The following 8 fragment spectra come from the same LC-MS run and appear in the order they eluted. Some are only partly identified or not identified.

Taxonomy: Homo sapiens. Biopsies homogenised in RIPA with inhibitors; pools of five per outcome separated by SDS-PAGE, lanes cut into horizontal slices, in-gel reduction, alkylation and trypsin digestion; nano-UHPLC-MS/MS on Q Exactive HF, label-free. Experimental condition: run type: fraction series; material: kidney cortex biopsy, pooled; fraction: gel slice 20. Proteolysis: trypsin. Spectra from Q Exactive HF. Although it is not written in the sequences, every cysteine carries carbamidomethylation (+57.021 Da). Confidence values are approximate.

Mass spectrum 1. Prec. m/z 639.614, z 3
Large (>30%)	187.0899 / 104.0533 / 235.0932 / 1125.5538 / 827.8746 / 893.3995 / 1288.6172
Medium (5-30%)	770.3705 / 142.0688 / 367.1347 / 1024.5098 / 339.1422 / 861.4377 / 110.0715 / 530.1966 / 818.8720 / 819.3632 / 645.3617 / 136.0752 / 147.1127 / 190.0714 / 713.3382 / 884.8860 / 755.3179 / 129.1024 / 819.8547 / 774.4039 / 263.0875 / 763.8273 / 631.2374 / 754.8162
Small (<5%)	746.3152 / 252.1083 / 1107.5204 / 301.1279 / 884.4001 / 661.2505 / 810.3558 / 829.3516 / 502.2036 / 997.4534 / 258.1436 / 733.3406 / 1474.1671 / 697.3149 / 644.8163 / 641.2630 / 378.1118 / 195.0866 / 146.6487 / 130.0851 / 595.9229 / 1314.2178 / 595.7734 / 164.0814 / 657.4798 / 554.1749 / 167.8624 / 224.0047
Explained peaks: 147.1127 -> y1 | 645.3617 -> y5 | 774.4039 -> y6 | 861.4377 -> y7 | 1024.5098 -> y8 | 1125.5538 -> y9 | 1288.6172 -> y10 | 644.8163 -> y10 2+ | 713.3382 -> y11 2+ | 770.3705 -> y13 2+ | 827.8746 -> y14 2+ | 893.3995 -> y15 2+ | 263.0875 -> b2 | 378.1118 -> b3 | 129.1024 -> y1-H2O | 130.0851 -> y1-NH3 | 258.1436 -> y2-H2O | 733.3406 -> y12-NH3 2+ | 818.8720 -> y14-H2O 2+ | 819.3632 -> y14-NH3 2+ | 884.4001 -> y15-H2O 2+ | 884.8860 -> y15-NH3 2+ | 235.0932 -> a2 | 195.0866 -> internal-GH | 252.1083 -> internal-GGH | 301.1279 -> internal-HY | 367.1347 -> internal-N[+0.9840]GGH | 104.0533 -> imm. M | 110.0715 -> imm. H | 136.0752 -> imm. Y
Best hit: MMN[+0.9840]GGHYTYSENRVEK (99%)
Source protein: Parkinson disease protein 7 (PARK7, Q99497); Measured neutral mass: 1915.820 Da

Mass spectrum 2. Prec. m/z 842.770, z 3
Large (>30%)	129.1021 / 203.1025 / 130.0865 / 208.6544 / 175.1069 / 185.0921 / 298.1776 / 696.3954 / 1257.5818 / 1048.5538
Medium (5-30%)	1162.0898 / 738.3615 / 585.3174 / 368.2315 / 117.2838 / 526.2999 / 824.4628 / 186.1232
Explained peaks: 526.2999 -> y4 | 696.3954 -> y6 | 824.4628 -> y7 | 1257.5818 -> y11 | 1162.0898 -> y21 2+ | 203.1025 -> b2 | 129.1021 -> y1-H2O | 130.0865 -> y1-NH3 | 185.0921 -> b2-H2O | 298.1776 -> b3-H2O | 175.1069 -> a2 | 186.1232 -> internal-GK
Best hit: TTLDSPLGKLELSGCEQGLHEIK selected as M+1 (60%)
Measured neutral mass: 2525.288 Da (M+1 peak)

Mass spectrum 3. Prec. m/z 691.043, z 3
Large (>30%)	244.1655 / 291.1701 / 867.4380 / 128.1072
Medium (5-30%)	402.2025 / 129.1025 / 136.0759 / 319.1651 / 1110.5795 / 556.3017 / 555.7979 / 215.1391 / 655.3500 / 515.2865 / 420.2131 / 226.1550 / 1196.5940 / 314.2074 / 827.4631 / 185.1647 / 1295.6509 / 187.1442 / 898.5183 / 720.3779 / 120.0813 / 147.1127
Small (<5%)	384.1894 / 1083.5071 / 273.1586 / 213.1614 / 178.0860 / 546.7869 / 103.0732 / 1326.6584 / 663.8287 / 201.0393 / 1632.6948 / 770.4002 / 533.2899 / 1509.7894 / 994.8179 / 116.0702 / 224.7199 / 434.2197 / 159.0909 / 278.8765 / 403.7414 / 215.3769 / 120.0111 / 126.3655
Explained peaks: 147.1127 -> y1 | 244.1655 -> y2 | 827.4631 -> y7 | 898.5183 -> y8 | 1110.5795 -> y10 | 555.7979 -> y10 2+ | 1326.6584 -> y12 | 663.8287 -> y12 2+ | 720.3779 -> y13 2+ | 319.1651 -> b2 | 420.2131 -> b3 | 533.2899 -> b4 | 129.1025 -> y1-H2O | 226.1550 -> y2-H2O | 546.7869 -> y10-H2O 2+ | 402.2025 -> b3-H2O | 515.2865 -> b4-H2O | 128.1072 -> a1 | 291.1701 -> a2 | 185.1647 -> internal-LV-CO | 187.1442 -> internal-TL-CO | 213.1614 -> internal-LV | 215.1391 -> internal-TL | 314.2074 -> internal-TLV | 136.0759 -> imm. Y | 556.3017 -> y10 2+ 13C
Best hit: [+42.0106]-LYTLVLTDPDAPSRKDPK (85%)
Source protein: Phosphatidylethanolamine-binding protein 1 (PEBP1, P30086); Measured neutral mass: 2070.107 Da

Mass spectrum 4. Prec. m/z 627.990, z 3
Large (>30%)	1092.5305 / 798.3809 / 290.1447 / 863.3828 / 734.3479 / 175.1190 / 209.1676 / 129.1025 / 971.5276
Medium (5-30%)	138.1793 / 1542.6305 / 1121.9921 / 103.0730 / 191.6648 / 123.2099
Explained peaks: 175.1190 -> y1 | 290.1447 -> y2 | 734.3479 -> y6 | 863.3828 -> y7 | 1092.5305 -> y9 | 798.3809 -> y14 2+
Best hit: ATIGADFLTKEVMVDDR selected as M+1 (90%)
Source protein: Ras-related protein Rab-7a (RAB7A, P51149); Measured neutral mass: 1880.948 Da (M+1 peak)

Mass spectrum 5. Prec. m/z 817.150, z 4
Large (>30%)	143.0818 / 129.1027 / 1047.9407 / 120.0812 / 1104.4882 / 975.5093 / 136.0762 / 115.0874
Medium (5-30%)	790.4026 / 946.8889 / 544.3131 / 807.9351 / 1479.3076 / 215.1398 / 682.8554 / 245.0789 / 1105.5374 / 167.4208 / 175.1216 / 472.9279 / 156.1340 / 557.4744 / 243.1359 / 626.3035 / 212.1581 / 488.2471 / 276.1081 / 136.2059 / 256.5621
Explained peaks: 175.1216 -> y1 | 544.3131 -> y5 | 790.4026 -> y7 | 975.5093 -> y9 | 488.2471 -> y9 2+ | 626.3035 -> y11 2+ | 682.8554 -> y12 2+ | 143.0818 -> b2 | 115.0874 -> a2 | 245.0789 -> internal-ED | 120.0812 -> imm. F | 136.0762 -> imm. Y
Best hit: AAEDYGVIKTDM[+15.9949]FQTVDLFEGKDMAAVQR selected as M+1 (90%)
Source protein: Transgelin (TAGLN, Q01995); Measured neutral mass: 3264.571 Da (M+1 peak)

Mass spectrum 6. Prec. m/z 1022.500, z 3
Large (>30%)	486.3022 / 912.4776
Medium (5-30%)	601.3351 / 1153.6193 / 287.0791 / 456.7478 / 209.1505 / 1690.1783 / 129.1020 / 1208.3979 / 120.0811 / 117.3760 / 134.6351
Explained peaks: 486.3022 -> y4 | 601.3351 -> y5 | 912.4776 -> y8 | 456.7478 -> y8 2+ | 1153.6193 -> y11 | 287.0791 -> b3-H2O | 120.0811 -> imm. F
Best hit: GSCFWVAESEEKVVGM[+15.9949]VGALPVDDPTLR selected as M+1 (50%); alternatively GSCFW[+15.9949]VAESEEKVVGMVGALPVDDPTLR selected as M+1 (10%)
These differ only in where the modification sits.
Measured neutral mass: 3064.478 Da (M+1 peak)

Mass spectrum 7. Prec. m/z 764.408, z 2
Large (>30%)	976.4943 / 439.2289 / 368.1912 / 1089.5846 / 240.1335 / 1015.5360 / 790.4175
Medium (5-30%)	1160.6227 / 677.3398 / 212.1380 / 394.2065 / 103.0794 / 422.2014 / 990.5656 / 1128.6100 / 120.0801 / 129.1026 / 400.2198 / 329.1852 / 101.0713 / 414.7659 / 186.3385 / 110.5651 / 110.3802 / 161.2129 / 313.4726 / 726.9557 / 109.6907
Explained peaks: 677.3398 -> y6 | 790.4175 -> y7 | 976.4943 -> y8 | 1089.5846 -> y9 | 1160.6227 -> y10 | 240.1335 -> b2 | 368.1912 -> b3 | 439.2289 -> b4 | 422.2014 -> b4-NH3 | 212.1380 -> a2 | 101.0713 -> imm. Q
Best hit: [+26.0157]-VNQAIWLLCTGAR (80%)
Measured neutral mass: 1526.801 Da

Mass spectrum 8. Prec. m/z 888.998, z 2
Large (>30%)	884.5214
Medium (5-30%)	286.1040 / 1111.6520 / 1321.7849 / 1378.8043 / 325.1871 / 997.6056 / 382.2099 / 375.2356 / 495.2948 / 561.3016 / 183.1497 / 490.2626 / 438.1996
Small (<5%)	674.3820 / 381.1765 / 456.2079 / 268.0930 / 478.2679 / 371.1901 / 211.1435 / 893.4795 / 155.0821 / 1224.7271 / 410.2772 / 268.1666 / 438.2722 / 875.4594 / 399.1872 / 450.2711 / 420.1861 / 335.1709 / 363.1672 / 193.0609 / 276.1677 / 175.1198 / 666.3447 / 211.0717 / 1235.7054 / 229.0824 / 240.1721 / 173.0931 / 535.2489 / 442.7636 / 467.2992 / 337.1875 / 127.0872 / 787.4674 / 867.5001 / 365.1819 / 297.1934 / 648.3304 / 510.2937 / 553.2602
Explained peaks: 175.1198 -> y1 | 276.1677 -> y2 | 375.2356 -> y3 | 490.2626 -> y4 | 561.3016 -> y5 | 674.3820 -> y6 | 787.4674 -> y7 | 884.5214 -> y8 | 442.7636 -> y8 2+ | 997.6056 -> y9 | 1111.6520 -> y10 | 1224.7271 -> y11 | 1321.7849 -> y12 | 1378.8043 -> y13 | 229.0824 -> b2 | 286.1040 -> b3 | 399.1872 -> b4 | 456.2079 -> b5 | 553.2602 -> b6 | 666.3447 -> b7 | 893.4795 -> b9 | 867.5001 -> y8-NH3 | 211.0717 -> b2-H2O | 268.0930 -> b3-H2O | 381.1765 -> b4-H2O | 438.1996 -> b5-H2O | 535.2489 -> b6-H2O | 648.3304 -> b7-H2O | 875.4594 -> b9-H2O | 371.1901 -> a4 | 127.0872 -> internal-GP-CO | 155.0821 -> internal-GP | 183.1497 -> internal-PL-CO | 211.1435 -> internal-PL | 268.1666 -> internal-LGP | 325.1871 -> internal-PLN | 382.2099 -> internal-GPLN | 438.2722 -> internal-PLNI | 510.2937 -> internal-PLLAD
Best hit: [+42.0106]-EGGLGPLNIPLLADVTR (60%)
Measured neutral mass: 1775.981 Da